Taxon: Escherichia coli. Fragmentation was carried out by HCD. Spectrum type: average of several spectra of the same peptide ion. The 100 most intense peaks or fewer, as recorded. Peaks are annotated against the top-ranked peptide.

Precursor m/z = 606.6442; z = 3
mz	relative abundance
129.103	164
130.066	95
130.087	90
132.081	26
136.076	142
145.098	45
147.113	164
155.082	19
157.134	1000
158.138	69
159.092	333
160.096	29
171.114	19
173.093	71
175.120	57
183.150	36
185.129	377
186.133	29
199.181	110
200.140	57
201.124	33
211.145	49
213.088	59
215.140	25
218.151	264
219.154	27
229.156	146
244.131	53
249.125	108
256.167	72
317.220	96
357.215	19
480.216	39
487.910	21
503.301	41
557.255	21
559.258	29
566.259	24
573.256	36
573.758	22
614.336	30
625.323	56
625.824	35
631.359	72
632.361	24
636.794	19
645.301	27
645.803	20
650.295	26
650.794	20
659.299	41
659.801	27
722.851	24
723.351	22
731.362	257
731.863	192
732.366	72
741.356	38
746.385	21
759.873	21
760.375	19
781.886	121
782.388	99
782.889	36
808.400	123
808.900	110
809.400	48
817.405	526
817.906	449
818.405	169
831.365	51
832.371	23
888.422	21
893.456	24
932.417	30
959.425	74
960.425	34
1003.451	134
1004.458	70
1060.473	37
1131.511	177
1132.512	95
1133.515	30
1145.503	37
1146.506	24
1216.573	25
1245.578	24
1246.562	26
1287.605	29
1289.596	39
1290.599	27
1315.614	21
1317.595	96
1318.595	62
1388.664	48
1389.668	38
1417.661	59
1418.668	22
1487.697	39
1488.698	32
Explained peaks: y1-H2O 129.103; y1-NH3 130.087; internal AT-CO 145.098; y1 147.113; internal AT-H2O 155.082; a2 157.134; a2 iso1 158.138; immonium W 159.092; immonium W iso1 160.096; internal VA 171.114; internal AT 173.093; b2 185.129; b2 iso1 186.133; y2-H2O 200.140; y2-NH3 201.124; internal PD 213.088; y2 218.151; y2 iso1 219.154; b3 256.167; y3 317.220; b4 357.215; y4 503.301; y5-NH3 614.336; y10²⁺ 625.323; y10²⁺ iso1 625.824; y5 631.359; y5 iso1 632.361; y12-NH3²⁺ 722.851; y12-NH3²⁺ iso1 723.351; y12²⁺ 731.362; y12²⁺ iso1 731.863; y12²⁺ iso2 732.366; y6 746.385; y13²⁺ 781.886; y13²⁺ iso1 782.388; y13²⁺ iso2 782.889; y14-H2O²⁺ 808.400; y14-H2O²⁺ iso1 808.900; y14-H2O²⁺ iso2 809.400; y14²⁺ 817.405; y14²⁺ iso1 817.906; y14²⁺ iso2 818.405; y7 893.456
Leading candidate: AIATPDRAEFDQWVAK (99%)
Elemental formula: C82H124N22O25; Cleavages seen: 11 of 15; Order not shown by the fragments: A1-I2, P5-D6, R7-E9